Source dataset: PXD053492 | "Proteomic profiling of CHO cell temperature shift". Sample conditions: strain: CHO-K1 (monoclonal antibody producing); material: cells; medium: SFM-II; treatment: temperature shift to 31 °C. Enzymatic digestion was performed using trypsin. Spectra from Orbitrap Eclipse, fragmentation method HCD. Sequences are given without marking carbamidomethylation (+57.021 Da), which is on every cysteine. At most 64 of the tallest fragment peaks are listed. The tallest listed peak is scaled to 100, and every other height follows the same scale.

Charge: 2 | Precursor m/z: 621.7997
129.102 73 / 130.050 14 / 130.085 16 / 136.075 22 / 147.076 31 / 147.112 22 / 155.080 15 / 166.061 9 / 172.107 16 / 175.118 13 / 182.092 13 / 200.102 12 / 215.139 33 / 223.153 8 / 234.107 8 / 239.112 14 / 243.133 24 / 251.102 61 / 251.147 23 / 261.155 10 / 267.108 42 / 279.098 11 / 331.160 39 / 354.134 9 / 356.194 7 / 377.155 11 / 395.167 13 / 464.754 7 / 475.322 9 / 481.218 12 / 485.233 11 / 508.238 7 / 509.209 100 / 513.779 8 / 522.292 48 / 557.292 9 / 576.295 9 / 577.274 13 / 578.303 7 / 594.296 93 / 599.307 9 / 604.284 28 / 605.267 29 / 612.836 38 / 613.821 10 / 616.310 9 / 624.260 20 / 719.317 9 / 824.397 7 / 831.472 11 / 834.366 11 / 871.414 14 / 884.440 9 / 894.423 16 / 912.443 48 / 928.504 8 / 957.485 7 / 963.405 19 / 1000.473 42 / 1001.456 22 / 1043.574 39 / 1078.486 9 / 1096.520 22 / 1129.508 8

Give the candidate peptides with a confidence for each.
LEEAREPSPSQ, very high

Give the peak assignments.
y1-NH3 130.050, y1 147.076, a2 215.139, y2 234.107, b2 243.133, y3 331.160, b5 599.307, y8 871.414, a8 884.440, b8-H2O 894.423, b8 912.443, y9 1000.473, b10 1096.520, y10 1129.508

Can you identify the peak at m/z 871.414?
What appears at m/z 871.414 is y8, namely the last 8 residues (AREPSPSQ), charge 1+.